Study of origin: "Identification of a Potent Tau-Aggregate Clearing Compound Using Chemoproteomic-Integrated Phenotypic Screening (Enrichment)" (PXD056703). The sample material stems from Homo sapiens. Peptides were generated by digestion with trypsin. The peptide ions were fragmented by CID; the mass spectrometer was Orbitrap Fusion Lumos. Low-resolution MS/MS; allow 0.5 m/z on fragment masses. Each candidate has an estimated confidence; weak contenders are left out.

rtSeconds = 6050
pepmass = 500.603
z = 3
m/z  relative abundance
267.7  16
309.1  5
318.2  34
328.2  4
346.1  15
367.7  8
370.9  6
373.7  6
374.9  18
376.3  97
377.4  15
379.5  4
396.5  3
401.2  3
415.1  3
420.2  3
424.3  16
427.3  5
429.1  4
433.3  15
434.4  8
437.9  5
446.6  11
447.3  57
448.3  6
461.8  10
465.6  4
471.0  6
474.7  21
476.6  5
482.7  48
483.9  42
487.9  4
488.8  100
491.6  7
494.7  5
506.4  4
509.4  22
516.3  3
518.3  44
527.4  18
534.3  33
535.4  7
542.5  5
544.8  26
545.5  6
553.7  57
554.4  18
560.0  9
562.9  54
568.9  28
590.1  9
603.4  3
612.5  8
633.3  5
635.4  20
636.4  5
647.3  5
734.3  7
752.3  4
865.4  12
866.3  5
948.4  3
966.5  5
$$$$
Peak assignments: 376.3 is y1 +K[+229.1629] | 447.3 is y2 +A | 534.3 is y3 +S | 267.7 is y3^2+ | 635.4 is y4 +T | 318.2 is y4^2+ | 374.9 is y5^2+ +I | 446.6 is y7^2+ +GS | 568.9 is y9^2+ +PF | 612.5 is y10^2+ +S | 752.3 is b7 | 865.4 is b8 +I | 433.3 is b8^2+ | 966.5 is b9 +T | 527.4 is b10^2+ +S | 562.9 is b11^2+ +A | 516.3 is y3-H2O | 560.0 is y9-H2O^2+ | 346.1 is b3-H2O | 647.3 is b6-H2O | 734.3 is b7-H2O | 424.3 is b8-H2O^2+ | 948.4 is b9-H2O | 474.7 is b9-H2O^2+ | 518.3 is b10-H2O^2+ | 553.7 is b11-H2O^2+ | 377.4 is y1 M+1 | 448.3 is y2 M+1 | 535.4 is y3 M+1 | 636.4 is y4 M+1 | 866.3 is b8 M+1
ID: EFSPFGSITSAK[+229.1629]
Estimated confidence: secure
Other contenders: none close
Formula: C66[13C]4H107N14[15N]O21
Theoretical neutral mass: 1498.7870 Da
Matched intensity: 62%
Backbone bonds with an ion: 8 of 11
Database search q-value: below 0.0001
Protein: Polyadenylate-binding protein 4 (PABPC4, Q13310)
Species: Homo sapiens